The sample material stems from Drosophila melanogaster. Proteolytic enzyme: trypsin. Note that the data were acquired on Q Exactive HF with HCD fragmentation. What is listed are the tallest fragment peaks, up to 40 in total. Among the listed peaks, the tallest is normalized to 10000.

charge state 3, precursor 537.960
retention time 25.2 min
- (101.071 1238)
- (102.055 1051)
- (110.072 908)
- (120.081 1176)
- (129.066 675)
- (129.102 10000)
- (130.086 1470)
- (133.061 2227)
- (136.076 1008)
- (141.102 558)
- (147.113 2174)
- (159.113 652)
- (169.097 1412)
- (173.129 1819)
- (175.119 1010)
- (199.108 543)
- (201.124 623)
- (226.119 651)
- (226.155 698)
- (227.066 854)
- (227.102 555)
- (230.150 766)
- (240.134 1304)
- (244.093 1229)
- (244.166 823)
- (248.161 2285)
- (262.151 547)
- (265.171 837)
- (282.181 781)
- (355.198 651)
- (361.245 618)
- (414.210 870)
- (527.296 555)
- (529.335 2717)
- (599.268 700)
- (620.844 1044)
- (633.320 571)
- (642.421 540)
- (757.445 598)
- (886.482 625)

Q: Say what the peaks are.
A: 147.113 y_1, 248.161 y_2, 361.245 y_3, 529.335 y_5, 265.171 y_5^2, 642.421 y_6, 757.445 y_7, 886.482 y_8, 620.844 y_11^2, 244.093 b_2, 129.102 y_1-H2O, 130.086 y_1-NH3, 230.150 y_2-H2O, 227.066 b_2-NH3, 226.119 b_4-H2O^2, 282.181 int(LPA), 355.198 int(KPE), 599.268 int(PEKED), 101.071 imm Q, 102.055 imm E

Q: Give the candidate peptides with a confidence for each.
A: DQKPEKEDLPAITK (0.99)

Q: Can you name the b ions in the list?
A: b2.

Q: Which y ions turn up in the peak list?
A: y1, y2, y3, y5, y6, y7, y8 and y11.

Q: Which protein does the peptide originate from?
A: Surfeit locus protein 6 homolog (Surf6, Q9VDS6), residues 21 to 34.

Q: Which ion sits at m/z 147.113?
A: m/z 147.113 is due to y_1, that is, the last residue (K), charge 1+.